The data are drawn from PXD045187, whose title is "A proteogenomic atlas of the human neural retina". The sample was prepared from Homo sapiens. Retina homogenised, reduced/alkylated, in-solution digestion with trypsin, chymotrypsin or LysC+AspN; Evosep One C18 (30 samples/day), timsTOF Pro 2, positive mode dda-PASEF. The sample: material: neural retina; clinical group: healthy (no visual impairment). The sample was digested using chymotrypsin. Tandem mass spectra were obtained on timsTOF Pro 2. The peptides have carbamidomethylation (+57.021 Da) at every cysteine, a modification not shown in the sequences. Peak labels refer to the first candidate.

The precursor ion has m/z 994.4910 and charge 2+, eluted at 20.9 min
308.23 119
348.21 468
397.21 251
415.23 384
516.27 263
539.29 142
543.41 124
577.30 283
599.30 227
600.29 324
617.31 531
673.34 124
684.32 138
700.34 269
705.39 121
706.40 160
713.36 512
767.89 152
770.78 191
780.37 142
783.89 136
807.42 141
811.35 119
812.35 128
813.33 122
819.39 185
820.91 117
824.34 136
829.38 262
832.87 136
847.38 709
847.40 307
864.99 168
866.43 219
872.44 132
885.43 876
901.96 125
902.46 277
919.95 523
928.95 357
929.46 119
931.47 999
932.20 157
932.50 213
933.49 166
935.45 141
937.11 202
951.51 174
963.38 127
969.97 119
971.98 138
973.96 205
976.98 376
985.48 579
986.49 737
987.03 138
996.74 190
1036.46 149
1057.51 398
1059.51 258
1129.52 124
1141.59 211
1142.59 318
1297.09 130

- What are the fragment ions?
  577.30 y5
705.39 y6
931.47 y8
1141.59 y10
866.43 y16^2
901.96 y17^2
617.31 b7
847.38 b9
1057.51 b11
820.91 b16^2
885.43 b17^2
928.95 b18^2
599.30 b7-H2O
700.34 b8-H2O
829.38 b9-H2O
919.95 b18-H2O^2
819.39 a9
985.48 prec-H2O^2

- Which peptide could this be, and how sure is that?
  1. ANASATTTEPLPEKTQESL: firm

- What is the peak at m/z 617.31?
  m/z 617.31 is b7: the first 7 residues (ANASATT), charge 1+.

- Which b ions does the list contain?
  b7, b9, b11, b16, b17 and b18.

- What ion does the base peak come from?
  That's y8 at m/z 931.47, in other words the last 8 residues (PEKTQESL), charge 1+.

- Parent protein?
  Tumor protein D52 (TPD52, P55327), residues 206 to 224.